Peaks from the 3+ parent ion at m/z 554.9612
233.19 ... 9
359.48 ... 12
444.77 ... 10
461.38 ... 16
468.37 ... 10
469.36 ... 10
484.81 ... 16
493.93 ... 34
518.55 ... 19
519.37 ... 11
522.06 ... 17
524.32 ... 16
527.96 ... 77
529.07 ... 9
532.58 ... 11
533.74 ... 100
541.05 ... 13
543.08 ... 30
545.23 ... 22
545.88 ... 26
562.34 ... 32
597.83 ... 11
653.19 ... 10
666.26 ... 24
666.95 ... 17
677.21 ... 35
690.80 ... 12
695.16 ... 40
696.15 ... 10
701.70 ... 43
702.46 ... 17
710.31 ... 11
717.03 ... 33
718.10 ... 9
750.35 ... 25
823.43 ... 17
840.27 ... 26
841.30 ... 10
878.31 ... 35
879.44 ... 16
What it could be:
1. M(ox)LAHLLKYDTTQGR, 99%
Precursor error: +3.5 ppm
Bonds covered: 8 of 13
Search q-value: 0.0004
Protein: Glyceraldehyde-3-phosphate dehydrogenase (C8U37_105161, A0A2T5IN64)
Residues: 40-53
Observed mass: 1661.862 Da
Labelled peaks:
* 233.19 = a2
* 444.77 = y11+++
* 461.38 = y4
* 468.37 = y12+++
* 484.81 = y8++ or b8-H2O++
* 493.93 = b8++
* 545.23 = y5-NH3
* 562.34 = y5
* 597.83 = y10++
* 666.26 = y11++
* 677.21 = y6
* 695.16 = b6
* 696.15 = b6 iso1
* 701.70 = y12++
* 823.43 = b7
* 840.27 = y7
* 841.30 = y7 iso1

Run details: Sample: Trichococcus patagoniensis. Sample conditions: strain: DSM 18806T; material: cells; treatment: growth at 0 °C; extract: French press lysate, in-gel tryptic digest; fraction: gel slice c. The sample was digested using trypsin. The spectra come from LTQ Orbitrap, and fragmentation was by CID. Fragment m/z values are accurate only to about 0.5.